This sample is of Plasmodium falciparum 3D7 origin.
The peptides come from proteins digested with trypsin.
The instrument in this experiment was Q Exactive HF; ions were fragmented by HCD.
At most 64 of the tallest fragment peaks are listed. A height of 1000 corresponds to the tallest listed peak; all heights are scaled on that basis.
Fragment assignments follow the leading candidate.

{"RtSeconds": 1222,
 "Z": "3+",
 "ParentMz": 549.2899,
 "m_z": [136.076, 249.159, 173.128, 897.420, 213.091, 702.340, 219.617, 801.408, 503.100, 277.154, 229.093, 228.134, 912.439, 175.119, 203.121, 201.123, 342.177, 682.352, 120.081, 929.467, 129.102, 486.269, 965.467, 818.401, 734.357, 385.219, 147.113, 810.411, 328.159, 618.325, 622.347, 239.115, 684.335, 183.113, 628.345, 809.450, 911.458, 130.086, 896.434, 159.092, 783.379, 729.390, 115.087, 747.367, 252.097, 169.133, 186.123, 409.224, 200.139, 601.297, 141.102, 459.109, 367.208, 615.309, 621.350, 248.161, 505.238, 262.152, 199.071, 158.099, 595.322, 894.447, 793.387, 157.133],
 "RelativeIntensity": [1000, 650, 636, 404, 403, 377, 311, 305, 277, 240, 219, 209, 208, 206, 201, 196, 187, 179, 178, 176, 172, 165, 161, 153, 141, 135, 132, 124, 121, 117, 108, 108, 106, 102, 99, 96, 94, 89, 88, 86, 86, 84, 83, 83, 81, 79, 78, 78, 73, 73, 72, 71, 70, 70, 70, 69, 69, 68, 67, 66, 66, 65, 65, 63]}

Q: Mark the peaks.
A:
136.076 imm(Y)
249.159 a2
702.340 y6
801.408 y7
277.154 b2
912.439 y8-NH3
342.177 INN internal
929.467 y8
129.102 y1-H2O
486.269 y4
385.219 y3
147.113 y1
328.159 NNV internal
618.325 b5
684.335 y6-H2O
911.458 y8-H2O
130.086 y1-NH3
601.297 b5-NH3
367.208 y3-H2O
615.309 y5
248.161 y2
505.238 YINN internal

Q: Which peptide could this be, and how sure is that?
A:
#1 LYINNVQVSETHTK - 0.99

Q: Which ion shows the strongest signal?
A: Identity of m/z 136.076: imm(Y) - the immonium ion of tyrosine.

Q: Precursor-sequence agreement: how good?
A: With a calculated m/z of 549.2897, the error comes to +0.4 ppm.